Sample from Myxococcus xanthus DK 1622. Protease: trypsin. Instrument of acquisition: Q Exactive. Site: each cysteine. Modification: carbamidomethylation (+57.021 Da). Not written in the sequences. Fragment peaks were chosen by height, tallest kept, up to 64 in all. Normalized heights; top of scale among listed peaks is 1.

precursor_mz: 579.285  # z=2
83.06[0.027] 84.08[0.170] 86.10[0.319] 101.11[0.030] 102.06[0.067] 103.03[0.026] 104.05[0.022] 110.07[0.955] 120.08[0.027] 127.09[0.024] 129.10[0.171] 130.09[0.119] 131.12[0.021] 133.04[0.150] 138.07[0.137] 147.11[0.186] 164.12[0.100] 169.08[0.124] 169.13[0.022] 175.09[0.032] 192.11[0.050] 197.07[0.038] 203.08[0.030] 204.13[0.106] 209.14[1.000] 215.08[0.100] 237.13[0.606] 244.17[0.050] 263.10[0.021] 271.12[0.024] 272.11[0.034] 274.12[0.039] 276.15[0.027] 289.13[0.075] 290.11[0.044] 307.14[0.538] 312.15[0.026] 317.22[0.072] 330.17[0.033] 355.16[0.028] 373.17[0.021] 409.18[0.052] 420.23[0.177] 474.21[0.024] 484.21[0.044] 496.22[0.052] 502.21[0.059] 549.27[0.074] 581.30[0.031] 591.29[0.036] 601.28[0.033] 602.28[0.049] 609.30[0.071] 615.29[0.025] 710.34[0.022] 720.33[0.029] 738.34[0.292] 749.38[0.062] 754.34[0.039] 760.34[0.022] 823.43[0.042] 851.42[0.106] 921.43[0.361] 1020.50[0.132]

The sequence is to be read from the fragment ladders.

Charge 2+ and m/z 579.285 put the neutral mass of the precursor at 1156.555 Da.

y series, C-terminal residue first, counted from water plus a proton (19.018):
y1 147.11: +128.09 = K
y2 307.14: +160.03 = C(+57.02)
y3 420.23: +113.09 = L/I
y4 549.27: +129.04 = E
y6 749.38: +200.11 = a gap, perhaps L/I + S, or T + V
y8 921.43: +172.05 = a gap, perhaps D + G
y9 1020.50: +99.07 = V
Intact peptide (MH+) less the final y ion: 137.06 = H

Take a proton (1.007) as the start and read the b series from the N-terminus:
b2 237.13: +236.12 = a gap, perhaps H + V
b4 409.18: +172.05 = a gap, perhaps D + G
b5 496.22: +87.04 = S
b6 609.30: +113.08 = L/I
b7 738.34: +129.04 = E
b8 851.42: +113.08 = L/I
What is left from the last b ion to MH+ less water: 288.13 = a gap, perhaps C(+57.02) + K

From these steps alone: HV[172.05 Da]SLELCK. Leu and Ile weigh the same, so both are written L.

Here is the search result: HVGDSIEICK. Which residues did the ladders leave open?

Gap 172.05 -> GD (172.048)
Calculated mass 1156.555 Da; observed 1156.555 Da.

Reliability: 99%
Identified fragments: 209.14 = a2, 110.07 = imm. H, 237.13 = b2, 307.14 = y2, 921.43 = y8, 86.10 = imm. L/I, 738.34 = b7, 147.11 = y1, 420.23 = y3, 129.10 = y1-H2O, 84.08 = imm. K-NH3, 133.04 = imm. C(cam), 1020.50 = y9, 130.09 = y1-NH3, 851.42 = b8, 289.13 = y2-H2O, 549.27 = y4, 609.30 = b6, 102.06 = imm. E, 749.38 = y6, 409.18 = b4, 496.22 = b5, 290.11 = y2-NH3, 823.43 = a8, 274.12 = internal-IC, 591.29 = b6-H2O, 330.17 = internal-SIE, 581.30 = a6, 101.11 = imm. K, 720.33 = b7-H2O, 276.15 = b3-H2O, 312.15 = internal-SIE-H2O, 710.34 = a7, 373.17 = internal-GDSI